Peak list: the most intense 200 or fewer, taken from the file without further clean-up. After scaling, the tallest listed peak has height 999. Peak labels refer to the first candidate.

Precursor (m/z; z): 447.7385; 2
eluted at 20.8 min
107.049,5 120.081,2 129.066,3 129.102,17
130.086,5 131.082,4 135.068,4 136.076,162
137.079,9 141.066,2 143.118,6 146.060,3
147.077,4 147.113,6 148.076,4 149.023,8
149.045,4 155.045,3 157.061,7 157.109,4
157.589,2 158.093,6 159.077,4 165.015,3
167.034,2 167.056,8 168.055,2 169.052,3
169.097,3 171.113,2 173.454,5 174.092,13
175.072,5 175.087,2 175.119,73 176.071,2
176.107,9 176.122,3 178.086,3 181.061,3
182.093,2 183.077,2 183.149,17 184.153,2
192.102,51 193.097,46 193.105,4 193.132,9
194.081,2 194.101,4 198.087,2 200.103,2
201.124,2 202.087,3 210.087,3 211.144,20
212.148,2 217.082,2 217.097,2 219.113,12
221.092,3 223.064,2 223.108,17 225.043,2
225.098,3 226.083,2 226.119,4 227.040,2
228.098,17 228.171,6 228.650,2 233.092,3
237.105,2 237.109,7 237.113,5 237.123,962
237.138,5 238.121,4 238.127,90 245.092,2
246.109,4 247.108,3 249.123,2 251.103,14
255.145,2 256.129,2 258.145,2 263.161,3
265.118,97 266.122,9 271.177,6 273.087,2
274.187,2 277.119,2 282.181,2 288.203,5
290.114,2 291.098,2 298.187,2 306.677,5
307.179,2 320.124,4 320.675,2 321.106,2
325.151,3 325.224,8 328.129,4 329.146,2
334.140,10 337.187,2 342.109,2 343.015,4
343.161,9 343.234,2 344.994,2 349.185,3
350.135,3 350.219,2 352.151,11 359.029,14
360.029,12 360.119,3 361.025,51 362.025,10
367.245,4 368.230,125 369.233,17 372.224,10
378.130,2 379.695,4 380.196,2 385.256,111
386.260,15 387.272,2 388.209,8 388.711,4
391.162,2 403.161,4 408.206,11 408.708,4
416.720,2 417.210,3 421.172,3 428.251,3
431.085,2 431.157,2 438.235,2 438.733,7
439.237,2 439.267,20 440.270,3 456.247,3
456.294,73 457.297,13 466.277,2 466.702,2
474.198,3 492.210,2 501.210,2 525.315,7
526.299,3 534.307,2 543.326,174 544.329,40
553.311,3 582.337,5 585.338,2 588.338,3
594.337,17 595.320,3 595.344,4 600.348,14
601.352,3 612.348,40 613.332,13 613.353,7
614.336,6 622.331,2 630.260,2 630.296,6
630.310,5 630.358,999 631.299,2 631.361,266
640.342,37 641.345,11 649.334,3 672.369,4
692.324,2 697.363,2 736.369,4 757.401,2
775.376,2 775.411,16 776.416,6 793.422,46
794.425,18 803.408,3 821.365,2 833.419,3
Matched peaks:
- imm. Y, 136.08
- imm. Y 13C, 137.08
- int SS-CO, 147.08
- int SS-H2O, 157.06
- y1-H2O, 157.11
- y1-NH3, 158.09
- int AP, 169.10
- int SS, 175.07
- y1, 175.12
- y1 13C, 176.12
- int PI-CO, 183.15
- int PI-CO 13C, 184.15
- int PI, 211.14
- int PI 13C, 212.15
- int YS-CO, 223.11
- y4 2+, 228.65
- int YS-H2O, 233.09
- a2, 237.12
- int SAP-H2O, 238.12
- a2 13C, 238.13
- b2-H2O, 247.11
- int YS, 251.10
- int SAP, 256.13
- y5-H2O 2+, 263.16
- b2, 265.12
- b2 13C, 266.12
- y2-NH3, 271.18
- int API, 282.18
- y2, 288.20
- y6-H2O 2+, 306.68
- y6-H2O 2+ 13C, 307.18
- b3-H2O, 334.14
- int SSAP, 343.16
- b3, 352.15
- y3-H2O, 367.25
- y3-NH3, 368.23
- y3-NH3 13C, 369.23
- y3, 385.26
- y3 13C, 386.26
- y7-H2O 2+, 388.21
- y7-H2O 2+ 13C, 388.71
- b4-H2O, 421.17
- parent-H2O 2+, 438.73
- parent-H2O 2+ 13C, 439.24
- y4-NH3, 439.27
- y4-NH3 13C, 440.27
- y4, 456.29
- y4 13C, 457.30
- b5-H2O, 492.21
- y5-H2O, 525.32
- y5-NH3, 526.30
- y5, 543.33
- y5 13C, 544.33
- y6-H2O, 612.35
- y6-NH3, 613.33
- y6-H2O 13C, 613.35
- y6-NH3 13C, 614.34
- y6, 630.36
- y6 13C, 631.36
- y7-H2O, 775.41
- y7-H2O 13C, 776.42
- y7, 793.42
- y7 13C, 794.43
Candidates:
* TYSSAPIR (confidence 0.99)
PTMs: none; Mass error: +2.0 ppm; Intensity explained: 84%; Protein's organism: Sulfurospirillum multivorans
Another precursor seems to contribute: ASSDM[+15.9949]IVR (2+, m/z 447.72): b2 159.08, b3 246.11, y2 274.19, y3 387.27, y4 534.31, y5 649.33, y6 736.37

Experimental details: The study's record names Sulfurospirillum multivorans and Sulfurospirillum cavolei NBRC 109482. Sample conditions: material: cells; extract: crude extract, short SDS gel cleanup. For digestion, trypsin was used. Instrument used: Orbitrap Fusion. Fragmentation used: HCD.